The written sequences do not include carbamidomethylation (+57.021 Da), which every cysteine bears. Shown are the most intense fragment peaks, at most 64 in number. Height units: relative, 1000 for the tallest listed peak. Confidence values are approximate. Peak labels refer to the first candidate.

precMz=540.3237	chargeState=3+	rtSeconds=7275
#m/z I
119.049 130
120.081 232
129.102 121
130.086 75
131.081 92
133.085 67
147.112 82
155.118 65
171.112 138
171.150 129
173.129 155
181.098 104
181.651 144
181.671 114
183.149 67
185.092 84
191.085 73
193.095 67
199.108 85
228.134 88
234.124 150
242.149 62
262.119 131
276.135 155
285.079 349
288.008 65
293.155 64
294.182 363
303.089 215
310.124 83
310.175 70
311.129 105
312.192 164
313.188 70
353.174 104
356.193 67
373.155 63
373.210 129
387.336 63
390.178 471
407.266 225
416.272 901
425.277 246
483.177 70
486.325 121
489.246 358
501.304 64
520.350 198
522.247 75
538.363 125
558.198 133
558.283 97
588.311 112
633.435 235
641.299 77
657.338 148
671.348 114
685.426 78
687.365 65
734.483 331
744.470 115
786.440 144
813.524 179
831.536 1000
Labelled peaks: 147.112 is y1; 294.182 is y2; 407.266 is y3; 520.350 is y4; 633.435 is y5; 734.483 is y6; 831.536 is y7; 416.272 is y7++; 262.119 is b2; 390.178 is b3; 489.246 is b4; 588.311 is b5; 129.102 is y1-H2O; 130.086 is y1-NH3; 813.524 is y7-H2O; 373.155 is b3-NH3; 657.338 is b6-H2O; 234.124 is a2; 171.112 is internal-PT-CO; 181.098 is internal-PT-H2O; 199.108 is internal-PT; 228.134 is internal-QV; 276.135 is internal-FQ; 312.192 is internal-IPT; 425.277 is internal-IPTL; 538.363 is internal-PTLIL; 685.426 is internal-PTLILF; 120.081 is Imm-F
Possible peptides:
1. NFQVVSIPTLILFK (prob. 99%)
Modifications: none
Formula: C79H127N17O19
Calculated monoisotopic mass: 1617.9494 Da
Precursor error: -0.1 ppm
Bonds covered: 11 of 13
Protein match: Thioredoxin (trxA, P9WG67)

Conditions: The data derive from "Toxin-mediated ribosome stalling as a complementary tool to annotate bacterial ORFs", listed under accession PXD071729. The material is from Mycobacterium tuberculosis H37Rv. Proteins were subjected to digestion with trypsin. The measurements were made on Orbitrap Eclipse.